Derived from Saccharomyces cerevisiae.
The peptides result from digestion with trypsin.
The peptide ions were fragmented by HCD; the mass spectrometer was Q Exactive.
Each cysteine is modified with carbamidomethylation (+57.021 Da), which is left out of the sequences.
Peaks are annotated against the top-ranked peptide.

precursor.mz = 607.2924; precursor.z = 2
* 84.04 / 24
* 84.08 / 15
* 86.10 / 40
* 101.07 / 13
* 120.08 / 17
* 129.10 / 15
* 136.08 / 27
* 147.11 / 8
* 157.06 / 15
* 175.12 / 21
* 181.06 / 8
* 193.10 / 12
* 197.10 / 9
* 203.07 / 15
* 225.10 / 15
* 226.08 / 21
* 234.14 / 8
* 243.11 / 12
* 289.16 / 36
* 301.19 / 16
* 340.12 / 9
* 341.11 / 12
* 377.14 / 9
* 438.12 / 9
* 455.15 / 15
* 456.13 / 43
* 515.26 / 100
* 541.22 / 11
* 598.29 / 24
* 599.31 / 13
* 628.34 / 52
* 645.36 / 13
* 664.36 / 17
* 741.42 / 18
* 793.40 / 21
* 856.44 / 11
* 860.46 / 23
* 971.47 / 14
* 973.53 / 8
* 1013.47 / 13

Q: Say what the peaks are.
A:
175.12 y1
289.16 y2
515.26 y4
628.34 y5
741.42 y6
856.44 y7
971.47 y8
243.11 b2
225.10 b2-H2O
226.08 b2-NH3
340.12 b3-H2O
341.11 b3-NH3
455.15 b4-H2O
456.13 b4-NH3
101.07 a1
598.29 parent-H2O(2+)
84.04 immonium E-H2O
86.10 immonium L/I

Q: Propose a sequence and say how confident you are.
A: QNDDILPENR, probability 0.99

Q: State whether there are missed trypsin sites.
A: No.

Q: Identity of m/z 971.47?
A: Ion: y8. m/z: 971.47. Corresponds to the last 8 residues (DDILPENR), charge 1+.

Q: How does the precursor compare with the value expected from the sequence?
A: Error in ppm: -2.7 (calculated m/z 607.2940).